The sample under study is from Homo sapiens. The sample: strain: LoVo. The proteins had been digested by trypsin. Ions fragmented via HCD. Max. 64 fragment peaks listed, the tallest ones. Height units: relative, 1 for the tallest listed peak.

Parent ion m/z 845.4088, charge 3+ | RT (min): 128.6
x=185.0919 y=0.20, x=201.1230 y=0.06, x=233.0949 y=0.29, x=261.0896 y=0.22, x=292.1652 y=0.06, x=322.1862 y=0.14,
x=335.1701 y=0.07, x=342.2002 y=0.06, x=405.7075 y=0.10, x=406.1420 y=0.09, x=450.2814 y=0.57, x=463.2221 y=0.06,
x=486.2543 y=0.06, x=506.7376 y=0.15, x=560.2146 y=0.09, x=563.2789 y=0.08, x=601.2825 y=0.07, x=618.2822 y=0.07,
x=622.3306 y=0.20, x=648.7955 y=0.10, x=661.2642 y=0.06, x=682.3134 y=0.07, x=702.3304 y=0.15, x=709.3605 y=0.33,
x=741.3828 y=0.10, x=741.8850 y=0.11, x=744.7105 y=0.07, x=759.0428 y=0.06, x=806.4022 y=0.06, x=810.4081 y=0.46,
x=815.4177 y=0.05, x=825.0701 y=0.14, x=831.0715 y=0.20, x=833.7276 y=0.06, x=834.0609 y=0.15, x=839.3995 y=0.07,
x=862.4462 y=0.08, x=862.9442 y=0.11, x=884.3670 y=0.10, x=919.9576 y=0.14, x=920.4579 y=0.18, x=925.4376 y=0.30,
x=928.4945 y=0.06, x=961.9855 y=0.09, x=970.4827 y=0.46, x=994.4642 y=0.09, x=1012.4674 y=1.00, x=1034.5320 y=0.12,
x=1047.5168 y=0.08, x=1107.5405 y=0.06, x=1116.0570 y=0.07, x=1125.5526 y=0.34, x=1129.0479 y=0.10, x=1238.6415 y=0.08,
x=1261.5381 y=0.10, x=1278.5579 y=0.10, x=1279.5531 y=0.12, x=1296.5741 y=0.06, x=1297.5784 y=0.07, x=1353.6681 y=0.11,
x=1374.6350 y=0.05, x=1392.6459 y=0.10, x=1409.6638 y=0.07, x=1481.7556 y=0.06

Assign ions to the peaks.
450.28  y3 +FRK
622.33  y5 +GD
709.36  y6 +S
810.41  y7 +T
405.71  y7^2
925.44  y8 +D
463.22  y8^2
1012.47  y9 +S
506.74  y9^2
1125.55  y10 +I
563.28  y10^2
1238.64  y11 +I
1353.67  y12 +D
1481.76  y13 +K
741.38  y13^2
862.45  y15^2 +LE
919.96  y16^2 +D
970.48  y17^2 +T
1034.53  y18^2 +K
1116.06  y19^2 +Y
1296.57  b10
648.80  b10^2
1409.66  b11 +I
994.46  y9-H2O
1107.54  y10-H2O
1278.56  b10-H2O
1279.55  b10-NH3
1392.65  b11-NH3
839.40  precursor-H2O^3
201.12  int IS
292.17  int YK
342.20  int DII
486.25  int DLEK
741.89  y13^2+i
862.94  y15^2+i
920.46  y16^2+i
1297.58  b10+i

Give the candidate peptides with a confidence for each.
[Carbamyl]-EMYKTDLEKDIISDTSGDFRK
Confidence in the match: 99%

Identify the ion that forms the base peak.
It is y9 at m/z 1012.4674: the last 9 residues (SDTSGDFRK), charge 1+.

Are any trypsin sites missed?
3, on the C-terminal side of K4, K9 and R20.